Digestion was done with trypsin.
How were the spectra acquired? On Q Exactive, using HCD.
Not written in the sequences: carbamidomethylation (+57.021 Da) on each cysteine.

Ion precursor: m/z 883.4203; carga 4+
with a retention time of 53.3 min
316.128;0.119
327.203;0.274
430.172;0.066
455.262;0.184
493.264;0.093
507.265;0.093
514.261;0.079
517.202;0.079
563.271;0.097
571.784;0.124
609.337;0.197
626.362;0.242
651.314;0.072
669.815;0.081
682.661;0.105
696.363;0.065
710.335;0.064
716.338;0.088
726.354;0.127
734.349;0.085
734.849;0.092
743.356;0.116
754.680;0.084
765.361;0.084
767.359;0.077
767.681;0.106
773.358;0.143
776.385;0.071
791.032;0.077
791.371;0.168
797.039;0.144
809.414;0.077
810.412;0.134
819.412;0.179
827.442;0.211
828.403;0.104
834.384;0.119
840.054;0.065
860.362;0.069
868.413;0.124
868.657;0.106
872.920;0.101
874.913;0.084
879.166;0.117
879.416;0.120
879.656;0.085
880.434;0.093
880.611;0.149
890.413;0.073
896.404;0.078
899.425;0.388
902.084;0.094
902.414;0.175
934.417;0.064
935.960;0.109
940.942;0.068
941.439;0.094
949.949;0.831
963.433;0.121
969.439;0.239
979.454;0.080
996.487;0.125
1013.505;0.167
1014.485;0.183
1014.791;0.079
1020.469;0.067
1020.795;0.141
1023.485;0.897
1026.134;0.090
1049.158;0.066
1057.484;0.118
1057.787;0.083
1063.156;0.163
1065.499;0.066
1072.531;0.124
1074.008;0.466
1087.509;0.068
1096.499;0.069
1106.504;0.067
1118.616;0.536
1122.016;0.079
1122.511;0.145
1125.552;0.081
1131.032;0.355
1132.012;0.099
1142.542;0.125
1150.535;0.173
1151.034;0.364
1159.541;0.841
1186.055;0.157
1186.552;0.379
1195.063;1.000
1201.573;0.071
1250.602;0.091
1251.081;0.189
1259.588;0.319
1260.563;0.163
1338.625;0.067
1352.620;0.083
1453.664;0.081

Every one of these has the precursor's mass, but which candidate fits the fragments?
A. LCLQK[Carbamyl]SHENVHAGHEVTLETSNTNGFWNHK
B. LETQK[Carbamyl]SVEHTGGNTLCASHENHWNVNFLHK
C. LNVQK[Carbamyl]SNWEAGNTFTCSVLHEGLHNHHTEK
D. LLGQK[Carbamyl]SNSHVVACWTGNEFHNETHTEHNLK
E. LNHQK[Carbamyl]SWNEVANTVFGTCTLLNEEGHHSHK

C: LNVQK[Carbamyl]SNWEAGNTFTCSVLHEGLHNHHTEK. Matched ions (b and y): 2 for A, 3 for B, 35 for C, 0 for D and 1 for E.

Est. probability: 90%
Ion assignments: {"internal WE": 316.128, "b3": 327.203, "internal NWE": 430.172, "b4": 455.262, "b8^2": 507.265, "y4": 514.261, "internal SNWE": 517.202, "b9-17^2": 563.271, "b9^2": 571.784, "b5-17": 609.337, "b5": 626.362, "y5": 651.314, "y11^2": 669.815, "y17^3": 682.661, "b6-17": 696.363, "y18^3": 716.338, "y12^2": 726.354, "b13-18^2": 734.349, "b13-17^2": 734.849, "b13^2": 743.356, "y6": 765.361, "y20^3": 773.358, "y21^3": 797.039, "b7-18": 809.414, "b7-17": 810.412, "y14^2": 819.412, "b7": 827.442, "y22^3": 840.054, "precursor-17^4": 879.166, "precursor-17^4+i": 879.416, "y15-18^2": 890.413, "y15^2": 899.425, "y23^3": 902.084, "y7": 902.414, "y16-18^2": 940.942, "y16-17^2": 941.439, "y16^2": 949.949, "b8-17": 996.487, "b8": 1013.505, "y17-18^2": 1014.485, "y17^2": 1023.485, "y26^3": 1026.134, "y18-17^2": 1065.499, "y9": 1072.531, "y18^2": 1074.008, "y19-18^2": 1122.016, "y19-17^2": 1122.511, "b9-17": 1125.552, "y19^2": 1131.032, "b9": 1142.542, "y20-18^2": 1150.535, "y20-17^2": 1151.034, "y20^2": 1159.541, "y21-18^2": 1186.055, "y21-17^2": 1186.552, "y21^2": 1195.063, "y10": 1201.573, "y22-17^2": 1251.081, "y22^2": 1259.588, "y11": 1338.625, "y23^2": 1352.620}